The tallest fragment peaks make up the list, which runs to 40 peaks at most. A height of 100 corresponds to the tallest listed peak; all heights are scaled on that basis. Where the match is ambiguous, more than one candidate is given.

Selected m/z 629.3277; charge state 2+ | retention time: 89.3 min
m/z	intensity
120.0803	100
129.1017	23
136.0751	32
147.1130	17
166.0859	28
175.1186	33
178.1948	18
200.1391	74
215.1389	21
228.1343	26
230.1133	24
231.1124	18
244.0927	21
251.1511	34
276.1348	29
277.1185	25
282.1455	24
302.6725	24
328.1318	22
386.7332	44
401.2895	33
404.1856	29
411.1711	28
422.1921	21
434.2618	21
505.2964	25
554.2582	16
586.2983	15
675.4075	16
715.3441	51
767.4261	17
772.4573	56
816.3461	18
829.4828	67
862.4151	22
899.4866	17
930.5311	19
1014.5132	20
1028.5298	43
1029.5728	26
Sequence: C[Pyro-carbamidomethyl]LATGPGIASTVK, probability 70%
Assignments: y9 829.48; y8 772.46; y8^2 386.73; b4-H2O 411.17; y5 505.30; internal ATG 230.11; y1-H2O 129.10; b3 328.13; y4 434.26; y10 930.53; y1 147.11; y7 675.41

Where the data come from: Organism of origin: Homo sapiens. Experimental condition: material: retinal pigment epithelium, organelle-enriched fraction; clinical group: no AMD (Minnesota Grading System stage 1). Protease for the digest: trypsin. Which instrument? Orbitrap Fusion Lumos.